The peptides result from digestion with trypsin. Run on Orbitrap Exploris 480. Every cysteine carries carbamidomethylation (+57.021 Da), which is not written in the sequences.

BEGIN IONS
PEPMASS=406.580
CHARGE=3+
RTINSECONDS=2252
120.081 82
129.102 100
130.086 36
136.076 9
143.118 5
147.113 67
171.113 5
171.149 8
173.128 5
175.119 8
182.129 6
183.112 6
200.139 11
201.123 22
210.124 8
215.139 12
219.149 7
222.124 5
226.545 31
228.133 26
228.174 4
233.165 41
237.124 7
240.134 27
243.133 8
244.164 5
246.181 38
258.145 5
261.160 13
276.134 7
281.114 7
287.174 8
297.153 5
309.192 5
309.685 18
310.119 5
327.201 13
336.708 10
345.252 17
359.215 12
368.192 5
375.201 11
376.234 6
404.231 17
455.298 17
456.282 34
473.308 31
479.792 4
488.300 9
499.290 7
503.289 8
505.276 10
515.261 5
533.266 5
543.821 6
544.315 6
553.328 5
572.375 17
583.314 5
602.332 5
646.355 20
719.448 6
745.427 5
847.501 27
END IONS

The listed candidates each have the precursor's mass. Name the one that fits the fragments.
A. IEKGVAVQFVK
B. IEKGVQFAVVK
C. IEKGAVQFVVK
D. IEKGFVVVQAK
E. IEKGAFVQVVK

E (IEKGAFVQVVK). The b and y ion matches total 6 for A, 7 for B, 9 for C, 4 for D and 13 for E.

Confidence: secure, 99%
Marked peaks:
y1: 147.113
y2: 246.181
y3: 345.252
y3++: 173.128
y4: 473.308
y5: 572.375
y6: 719.448
y8: 847.501
y9++: 488.300
b2: 243.133
b5: 499.290
b6: 646.355
b7: 745.427
y1-H2O: 129.102
y1-NH3: 130.086
y4-H2O: 455.298
y4-NH3: 456.282
y9-NH3++: 479.792
y10-H2O++: 543.821
y10-NH3++: 544.315
a2: 215.139
internal VQ-CO: 200.139
internal VQ: 228.133
internal EK-H2O: 240.134
internal EK: 258.145
internal GAF: 276.134
internal VQV: 327.201
internal FVQ: 375.201
internal KGAF: 404.231
imm F: 120.081